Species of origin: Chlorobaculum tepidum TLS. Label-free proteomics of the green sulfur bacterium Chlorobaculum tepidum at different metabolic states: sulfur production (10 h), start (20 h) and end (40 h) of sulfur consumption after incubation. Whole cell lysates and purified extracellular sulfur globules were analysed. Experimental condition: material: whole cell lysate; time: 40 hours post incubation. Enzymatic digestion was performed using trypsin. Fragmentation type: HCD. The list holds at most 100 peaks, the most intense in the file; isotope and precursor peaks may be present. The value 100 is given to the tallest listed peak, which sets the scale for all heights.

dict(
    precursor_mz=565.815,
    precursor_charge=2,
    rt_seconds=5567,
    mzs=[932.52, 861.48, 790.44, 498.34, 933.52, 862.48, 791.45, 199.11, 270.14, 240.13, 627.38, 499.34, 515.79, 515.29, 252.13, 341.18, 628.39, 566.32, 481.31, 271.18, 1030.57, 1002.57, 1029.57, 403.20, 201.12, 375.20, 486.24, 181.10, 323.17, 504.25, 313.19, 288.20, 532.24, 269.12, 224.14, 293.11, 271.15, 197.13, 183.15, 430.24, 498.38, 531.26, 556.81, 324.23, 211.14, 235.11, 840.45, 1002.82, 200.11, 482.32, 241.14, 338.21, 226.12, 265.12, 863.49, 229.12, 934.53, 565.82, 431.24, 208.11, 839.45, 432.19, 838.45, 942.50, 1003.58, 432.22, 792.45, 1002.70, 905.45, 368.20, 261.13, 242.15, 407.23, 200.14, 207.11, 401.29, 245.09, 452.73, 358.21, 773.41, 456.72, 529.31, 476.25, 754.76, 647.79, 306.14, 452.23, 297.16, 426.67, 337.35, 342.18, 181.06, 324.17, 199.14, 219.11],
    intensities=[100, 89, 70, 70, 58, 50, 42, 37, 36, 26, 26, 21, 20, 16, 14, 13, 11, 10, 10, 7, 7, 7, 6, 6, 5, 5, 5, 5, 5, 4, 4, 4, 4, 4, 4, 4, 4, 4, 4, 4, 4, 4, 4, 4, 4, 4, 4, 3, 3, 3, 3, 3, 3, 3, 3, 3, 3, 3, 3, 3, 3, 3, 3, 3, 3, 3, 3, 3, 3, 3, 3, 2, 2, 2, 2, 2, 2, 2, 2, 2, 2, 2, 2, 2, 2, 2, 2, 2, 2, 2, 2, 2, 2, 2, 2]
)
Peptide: TPAAYEPILR
How sure: 99%
Calculated mass: 1129.6132 Da | Share of listed intensity explained: 86% | Bonds covered: 8 of 9 | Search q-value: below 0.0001 | Source protein: Phosphofructokinase (pfk-1, Q8KC23) | Species: Chlorobaculum tepidum
Fragment annotation: 181.10 [b2-H2O+], 183.15 [internal-PI-CO], 199.11 [b2+], 200.11 [b2+ isotope], 207.11 [internal-AY-CO], 211.14 [internal-PI], 235.11 [internal-AY], 240.13 [internal-PAA], 241.14 [internal-PAA isotope], 242.15 [a3+], 252.13 [b3-H2O+], 265.12 [internal-YE-CO], 270.14 [b3+], 271.15 [b3+ isotope], 271.18 [y2-NH3+], 288.20 [y2+], 293.11 [internal-YE], 306.14 [internal-AAY], 313.19 [a4+], 323.17 [b4-H2O+], 324.17 [b4-H2O+ isotope], 324.23 [internal-PIL], 341.18 [b4+], 342.18 [b4+ isotope], 401.29 [y3+], 403.20 [internal-PAAY], 476.25 [a5+], 481.31 [y4-NH3+], 482.32 [y4-NH3+ isotope], 486.24 [b5-H2O+], 498.34 [y4+], 499.34 [y4+ isotope], 504.25 [b5+], 515.29 [y9++], 515.79 [y9++ isotope], 532.24 [internal-PAAYE], 556.81 [precursor-H2O++], 627.38 [y5+], 628.39 [y5+ isotope], 773.41 [y6-NH3+], 790.44 [y6+], 791.45 [y6+ isotope], 792.45 [y6+ 2nd isotope], 861.48 [y7+], 862.48 [y7+ isotope], 863.49 [y7+ 2nd isotope], 932.52 [y8+], 933.52 [y8+ isotope], 934.53 [y8+ 2nd isotope], 1029.57 [y9+], 1030.57 [y9+ isotope]